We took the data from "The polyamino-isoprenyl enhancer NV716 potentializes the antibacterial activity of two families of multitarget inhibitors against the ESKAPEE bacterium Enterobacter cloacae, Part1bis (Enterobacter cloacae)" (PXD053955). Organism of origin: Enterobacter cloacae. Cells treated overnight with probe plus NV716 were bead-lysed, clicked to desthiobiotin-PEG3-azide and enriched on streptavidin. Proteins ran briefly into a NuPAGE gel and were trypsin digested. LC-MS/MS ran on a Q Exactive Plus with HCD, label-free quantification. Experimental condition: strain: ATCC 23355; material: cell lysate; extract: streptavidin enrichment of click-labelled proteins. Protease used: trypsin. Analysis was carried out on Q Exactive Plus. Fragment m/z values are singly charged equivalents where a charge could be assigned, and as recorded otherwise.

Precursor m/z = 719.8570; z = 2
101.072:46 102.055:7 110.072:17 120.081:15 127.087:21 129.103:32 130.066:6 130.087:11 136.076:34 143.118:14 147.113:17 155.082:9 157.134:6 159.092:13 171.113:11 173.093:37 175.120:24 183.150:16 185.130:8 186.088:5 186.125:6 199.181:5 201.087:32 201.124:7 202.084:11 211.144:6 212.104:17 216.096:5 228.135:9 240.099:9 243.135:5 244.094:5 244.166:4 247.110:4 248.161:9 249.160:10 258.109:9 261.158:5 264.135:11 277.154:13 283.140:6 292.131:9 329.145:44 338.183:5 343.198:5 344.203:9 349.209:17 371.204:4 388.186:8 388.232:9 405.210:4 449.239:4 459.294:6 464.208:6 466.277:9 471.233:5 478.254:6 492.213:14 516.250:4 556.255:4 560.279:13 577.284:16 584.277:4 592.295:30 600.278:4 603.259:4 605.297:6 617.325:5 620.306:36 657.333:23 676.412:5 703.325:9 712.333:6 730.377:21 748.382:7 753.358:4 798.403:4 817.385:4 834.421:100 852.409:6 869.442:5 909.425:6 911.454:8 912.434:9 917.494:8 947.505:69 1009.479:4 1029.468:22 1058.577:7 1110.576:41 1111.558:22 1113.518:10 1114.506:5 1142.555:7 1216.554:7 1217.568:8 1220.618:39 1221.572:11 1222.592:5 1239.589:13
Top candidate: AEQYLLENETTK
Probability: 0.99
Lower-ranked matches: none in contention
Chemical formula: C62H99N15O24; Theoretical neutral mass: 1437.6987 Da; Precursor mass error: +0.5 ppm; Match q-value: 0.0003
Peak identities: 147.113 = y(1)+ | 248.161 = y(2)+ | 349.209 = y(3)+ | 478.254 = y(4)+ | 592.295 = y(5)+ | 834.421 = y(7)+ | 947.505 = y(8)+ | 1110.576 = y(9)+ | 201.087 = b(2)+ | 329.145 = b(3)+ | 492.213 = b(4)+ | 605.297 = b(5)+ | 129.103 = y(1)-H2O+ | 130.087 = y(1)-NH3+ | 703.325 = y(6)-H2O+ | 817.385 = y(7)-NH3+ | 1220.618 = y(10)-H2O+ | 173.093 = a(2)+ | 101.072 = immonium Q | 102.055 = immonium E | 136.076 = immonium Y